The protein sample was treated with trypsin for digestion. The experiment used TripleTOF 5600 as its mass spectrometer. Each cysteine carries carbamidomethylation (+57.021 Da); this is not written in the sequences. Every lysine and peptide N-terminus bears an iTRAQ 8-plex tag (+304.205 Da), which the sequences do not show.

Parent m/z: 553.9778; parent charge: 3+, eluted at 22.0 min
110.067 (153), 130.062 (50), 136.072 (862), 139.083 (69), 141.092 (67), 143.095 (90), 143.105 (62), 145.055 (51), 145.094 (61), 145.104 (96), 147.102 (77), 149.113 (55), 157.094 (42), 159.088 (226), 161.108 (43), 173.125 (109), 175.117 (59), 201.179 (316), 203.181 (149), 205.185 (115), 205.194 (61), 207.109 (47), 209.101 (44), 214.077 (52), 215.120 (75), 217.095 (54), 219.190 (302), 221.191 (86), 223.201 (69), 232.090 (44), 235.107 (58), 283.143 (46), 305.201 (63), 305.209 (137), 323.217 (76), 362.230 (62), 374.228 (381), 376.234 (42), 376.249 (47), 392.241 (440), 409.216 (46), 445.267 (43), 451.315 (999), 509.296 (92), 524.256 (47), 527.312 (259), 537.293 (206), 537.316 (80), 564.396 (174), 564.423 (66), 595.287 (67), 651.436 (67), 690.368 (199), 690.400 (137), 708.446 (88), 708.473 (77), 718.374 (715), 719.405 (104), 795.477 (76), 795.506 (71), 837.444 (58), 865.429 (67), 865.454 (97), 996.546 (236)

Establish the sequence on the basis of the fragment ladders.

The precursor ion at m/z 553.9778 carries charge 3+, so its neutral mass is 1658.912 Da.

y series, read from the C-terminus, beginning at water plus a proton (19.018):
y1 451.315: +432.297 = K(+304.21)
y2 564.396: +113.081 = L/I
y3 651.436: +87.040 = S
y4 708.446: +57.010 = G
y5 795.477: +87.031 = S
From the final y ion to the full peptide (MH+): 864.44 = a gap, not read here

b series, reading in from the N-terminus, initial value a proton (1.007):
b1 392.241: +391.234 = S with the terminal +304.21
b3 718.374: +326.133 = a mass that would fit Y + Y
b4 865.429: +147.055 = F

Combined: S[gap 326.133]FSGSLK. These steps give only the mass of each gap. Leu and Ile weigh the same, so both are written L.

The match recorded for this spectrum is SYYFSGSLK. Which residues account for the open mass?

326.133: YY, 326.127 by calculation
The whole peptide comes to 1658.913 Da, against 1658.912 measured.

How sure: 0.99
Assignments:
136.072 → immonium Y
232.090 → int SGS
305.209 → whole tag
392.241 → b1
451.315 → y1
527.312 → a2
537.293 → b2-H2O
564.396 → y2
651.436 → y3
690.368 → a3
708.446 → y4
718.374 → b3
795.477 → y5
865.429 → b4